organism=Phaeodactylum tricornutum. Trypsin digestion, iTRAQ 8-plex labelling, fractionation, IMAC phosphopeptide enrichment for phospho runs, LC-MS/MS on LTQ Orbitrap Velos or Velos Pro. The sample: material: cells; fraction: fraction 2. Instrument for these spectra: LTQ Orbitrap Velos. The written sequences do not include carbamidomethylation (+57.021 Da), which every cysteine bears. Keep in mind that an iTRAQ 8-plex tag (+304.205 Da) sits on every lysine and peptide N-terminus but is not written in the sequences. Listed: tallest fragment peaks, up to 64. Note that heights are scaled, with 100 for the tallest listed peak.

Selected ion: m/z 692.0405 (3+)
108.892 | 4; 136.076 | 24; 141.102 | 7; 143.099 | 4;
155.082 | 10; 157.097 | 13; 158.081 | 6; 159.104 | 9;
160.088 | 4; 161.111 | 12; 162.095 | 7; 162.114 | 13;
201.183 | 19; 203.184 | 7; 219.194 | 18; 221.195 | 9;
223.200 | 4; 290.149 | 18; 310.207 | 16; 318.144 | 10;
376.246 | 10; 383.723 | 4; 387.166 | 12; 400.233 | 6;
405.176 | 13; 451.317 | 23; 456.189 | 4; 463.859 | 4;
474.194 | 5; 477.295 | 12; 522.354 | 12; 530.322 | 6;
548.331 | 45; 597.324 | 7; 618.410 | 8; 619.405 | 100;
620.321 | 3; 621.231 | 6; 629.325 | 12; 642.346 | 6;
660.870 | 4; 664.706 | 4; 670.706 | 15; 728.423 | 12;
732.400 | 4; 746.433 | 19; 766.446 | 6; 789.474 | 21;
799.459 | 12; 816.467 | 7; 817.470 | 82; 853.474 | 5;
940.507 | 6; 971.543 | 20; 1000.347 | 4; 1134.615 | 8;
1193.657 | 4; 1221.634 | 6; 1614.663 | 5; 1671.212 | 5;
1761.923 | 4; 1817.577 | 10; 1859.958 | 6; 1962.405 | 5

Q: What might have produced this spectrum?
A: ATAPTAPGYSSM[Oxidation]PAK [confident, 99%]

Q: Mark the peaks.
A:
619.405,y3
817.470,b6
548.331,b3
136.076,Imm-Y
451.317,y1
789.474,a6
971.543,b8
746.433,b5
310.207,y3 2+
670.706,precursor-CH4SO 3+
405.176,internal PGYS
477.295,b2
629.325,y9 2+
728.423,b5-H2O
799.459,b6-H2O
522.354,y2
155.082,internal PG
376.246,b1
318.144,internal PGY
1134.615,b9
597.324,y9-CH4SO 2+
940.507,y6
1221.634,b10
766.446,y4
530.322,b3-H2O
853.474,y5
1193.657,a10
383.723,y4 2+
620.321,y9-H2O 2+

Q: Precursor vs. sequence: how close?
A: From the calculated m/z, 692.0415, an error of -1.4 ppm follows.

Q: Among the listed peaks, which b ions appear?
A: b1, b2, b3, b5, b6, b8, b9 and b10.

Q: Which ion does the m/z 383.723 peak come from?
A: m/z 383.723 corresponds to y4 2+, i.e. the last 4 residues (MPAK), charge 2+.

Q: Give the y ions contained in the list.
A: y1, y2, y3, y4, y5, y6 and y9.